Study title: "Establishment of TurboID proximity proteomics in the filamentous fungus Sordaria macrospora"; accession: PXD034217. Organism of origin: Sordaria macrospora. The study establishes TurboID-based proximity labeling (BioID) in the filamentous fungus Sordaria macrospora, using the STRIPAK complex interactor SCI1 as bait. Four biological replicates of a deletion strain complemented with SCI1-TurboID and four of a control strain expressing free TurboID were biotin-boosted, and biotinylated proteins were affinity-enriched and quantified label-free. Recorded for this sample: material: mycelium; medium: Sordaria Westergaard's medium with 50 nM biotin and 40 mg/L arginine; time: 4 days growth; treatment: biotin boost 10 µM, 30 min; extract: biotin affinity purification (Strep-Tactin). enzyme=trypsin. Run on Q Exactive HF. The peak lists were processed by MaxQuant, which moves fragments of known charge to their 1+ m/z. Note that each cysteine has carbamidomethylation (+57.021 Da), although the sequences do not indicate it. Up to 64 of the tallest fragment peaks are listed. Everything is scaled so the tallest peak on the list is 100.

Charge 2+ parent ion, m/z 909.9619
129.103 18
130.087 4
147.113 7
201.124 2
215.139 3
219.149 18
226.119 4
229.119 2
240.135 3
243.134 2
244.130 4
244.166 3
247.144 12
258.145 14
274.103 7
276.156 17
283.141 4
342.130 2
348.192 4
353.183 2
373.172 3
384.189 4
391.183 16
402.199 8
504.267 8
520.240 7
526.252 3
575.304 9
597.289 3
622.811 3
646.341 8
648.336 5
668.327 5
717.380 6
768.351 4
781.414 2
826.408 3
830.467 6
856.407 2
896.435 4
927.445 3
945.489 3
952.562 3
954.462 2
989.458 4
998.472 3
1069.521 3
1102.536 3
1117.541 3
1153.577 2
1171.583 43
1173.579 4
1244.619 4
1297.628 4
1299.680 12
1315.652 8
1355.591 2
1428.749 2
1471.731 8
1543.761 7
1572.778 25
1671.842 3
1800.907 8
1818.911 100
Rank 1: FVTGDKPEDLAAAIDEK (99%)
Modified residues: none; Elemental formula: C80H127N19O29; Monoisotopic mass: 1817.9047 Da; Precursor error: +2.5 ppm; Intensity explained: 85%; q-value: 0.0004; Species: Sordaria macrospora; Stretches of unproven order: G4-D5, P7-E8
Peak labels: 147.113 -> y1 +K, 276.156 -> y2 +E, 391.183 -> y3 +D, 504.267 -> y4 +I, 575.304 -> y5 +A, 646.341 -> y6 +A, 717.380 -> y7 +A, 830.467 -> y8 +L, 945.489 -> y9 +D, 1171.583 -> y11 +PE, 1299.680 -> y12 +K, 1471.731 -> y14 +GD, 1572.778 -> y15 +T, 1671.842 -> y16 +V, 247.144 -> b2 +FV, 348.192 -> b3 +T, 520.240 -> b5 +GD, 648.336 -> b6 +K, 989.458 -> b9 +PED, 1102.536 -> b10 +L, 1173.579 -> b11 +A, 1244.619 -> b12 +A, 622.811 -> b12^2+, 1315.652 -> b13 +A, 1428.749 -> b14 +I, 1543.761 -> b15 +D, 129.103 -> y1-H2O, 130.087 -> y1-NH3, 258.145 -> y2-H2O, 373.172 -> y3-H2O, 1153.577 -> y11-H2O, 219.149 -> a2, 1818.911 -> prec, 201.124 -> VT internal, 229.119 -> DL internal, 244.130 -> DK internal, 274.103 -> TGD internal, 342.130 -> PED internal, 402.199 -> TGDK internal, 526.252 -> PEDLA internal, 597.289 -> PEDLAA internal